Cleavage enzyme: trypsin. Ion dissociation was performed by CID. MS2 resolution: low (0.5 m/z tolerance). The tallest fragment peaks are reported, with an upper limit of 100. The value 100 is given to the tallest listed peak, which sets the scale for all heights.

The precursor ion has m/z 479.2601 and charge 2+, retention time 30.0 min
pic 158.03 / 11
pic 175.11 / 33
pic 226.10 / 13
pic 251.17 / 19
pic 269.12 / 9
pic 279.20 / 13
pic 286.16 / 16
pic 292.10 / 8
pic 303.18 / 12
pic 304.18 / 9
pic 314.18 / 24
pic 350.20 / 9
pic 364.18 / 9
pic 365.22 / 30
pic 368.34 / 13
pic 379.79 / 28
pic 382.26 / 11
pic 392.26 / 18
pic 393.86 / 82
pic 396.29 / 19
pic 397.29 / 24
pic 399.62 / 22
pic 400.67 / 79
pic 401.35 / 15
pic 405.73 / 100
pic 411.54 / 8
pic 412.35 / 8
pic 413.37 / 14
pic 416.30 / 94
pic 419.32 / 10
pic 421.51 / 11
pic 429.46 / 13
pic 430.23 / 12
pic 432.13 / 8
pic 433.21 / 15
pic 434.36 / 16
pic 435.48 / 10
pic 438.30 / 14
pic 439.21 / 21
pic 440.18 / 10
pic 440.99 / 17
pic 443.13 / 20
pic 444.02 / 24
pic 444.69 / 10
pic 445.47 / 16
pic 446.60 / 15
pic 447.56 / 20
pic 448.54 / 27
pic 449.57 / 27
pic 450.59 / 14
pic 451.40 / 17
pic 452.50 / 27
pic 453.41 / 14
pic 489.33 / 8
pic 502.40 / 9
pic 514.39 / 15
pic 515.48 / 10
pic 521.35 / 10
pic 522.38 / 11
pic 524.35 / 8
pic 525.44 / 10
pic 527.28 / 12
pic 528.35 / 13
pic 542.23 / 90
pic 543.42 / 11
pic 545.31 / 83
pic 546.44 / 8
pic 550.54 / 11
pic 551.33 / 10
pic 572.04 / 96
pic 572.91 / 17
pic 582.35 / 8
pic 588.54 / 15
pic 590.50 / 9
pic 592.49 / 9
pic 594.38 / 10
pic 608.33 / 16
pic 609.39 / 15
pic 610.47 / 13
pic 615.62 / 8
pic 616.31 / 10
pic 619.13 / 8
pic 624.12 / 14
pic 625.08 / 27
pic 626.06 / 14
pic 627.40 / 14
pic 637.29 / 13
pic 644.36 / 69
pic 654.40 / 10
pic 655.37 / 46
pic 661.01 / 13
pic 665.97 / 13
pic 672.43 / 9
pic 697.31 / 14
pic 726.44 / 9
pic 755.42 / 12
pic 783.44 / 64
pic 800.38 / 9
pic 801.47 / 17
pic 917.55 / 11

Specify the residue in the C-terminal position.
That is arginine (R).

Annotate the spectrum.
175.11 is y1+ +R, 303.18 is y2+ +Q, 416.30 is y3+ +L, 545.31 is y4+ +E, 644.36 is y5+ +V, 400.67 is y6++ +R, 158.03 is b1+ +(fo)-E, 314.18 is b2+ +R, 542.23 is b4+ +VE, 655.37 is b5+ +L, 783.44 is b6+ +Q, 396.29 is b3-NH3+, 524.35 is b4-H2O+, 286.16 is a2+ or y2-NH3+, 627.40 is y5-NH3+ or a5+, 543.42 is b4+ 13C, 546.44 is y4+ 13C

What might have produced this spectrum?
  (fo)-ERVELQR - 90%

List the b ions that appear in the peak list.
b1, b2, b4, b5 and b6.

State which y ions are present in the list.
y1, y2, y3, y4, y5 and y6.

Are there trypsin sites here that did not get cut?
Missed cleavages: 1; C-terminal to R2.

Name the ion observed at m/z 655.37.
At m/z 655.37: b5+, corresponding to the first 5 residues (ERVEL), charge 1+.